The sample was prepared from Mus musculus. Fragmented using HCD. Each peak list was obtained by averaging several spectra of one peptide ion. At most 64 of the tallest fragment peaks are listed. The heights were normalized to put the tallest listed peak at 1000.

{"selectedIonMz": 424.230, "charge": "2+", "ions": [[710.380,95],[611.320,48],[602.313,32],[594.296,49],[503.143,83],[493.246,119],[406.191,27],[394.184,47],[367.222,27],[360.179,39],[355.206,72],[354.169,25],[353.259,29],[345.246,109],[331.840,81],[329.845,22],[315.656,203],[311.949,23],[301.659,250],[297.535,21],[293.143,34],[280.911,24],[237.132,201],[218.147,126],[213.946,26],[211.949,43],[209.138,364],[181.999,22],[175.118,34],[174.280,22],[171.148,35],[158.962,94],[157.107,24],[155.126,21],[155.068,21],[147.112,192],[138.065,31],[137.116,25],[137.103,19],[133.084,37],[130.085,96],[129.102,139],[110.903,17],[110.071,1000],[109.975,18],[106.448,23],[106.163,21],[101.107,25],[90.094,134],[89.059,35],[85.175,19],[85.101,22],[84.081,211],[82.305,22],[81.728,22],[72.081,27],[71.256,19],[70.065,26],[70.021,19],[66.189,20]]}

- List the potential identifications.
  HVQQHAK
Chance of being right: 0.98
Runners-up: none

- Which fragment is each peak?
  [(72.081, "imm(V)"), (84.081, "imm(K-NH3)"), (101.107, "imm(K)"), (110.071, "imm(H)"), (129.102, "y1-H2O"), (130.085, "y1-NH3"), (147.112, "y1"), (209.138, "a2"), (218.147, "y2"), (237.132, "b2"), (315.656, "b5^2+"), (355.206, "y3"), (394.184, "int QQH"), (493.246, "b4"), (594.296, "y5-NH3"), (611.320, "y5"), (710.380, "y6")]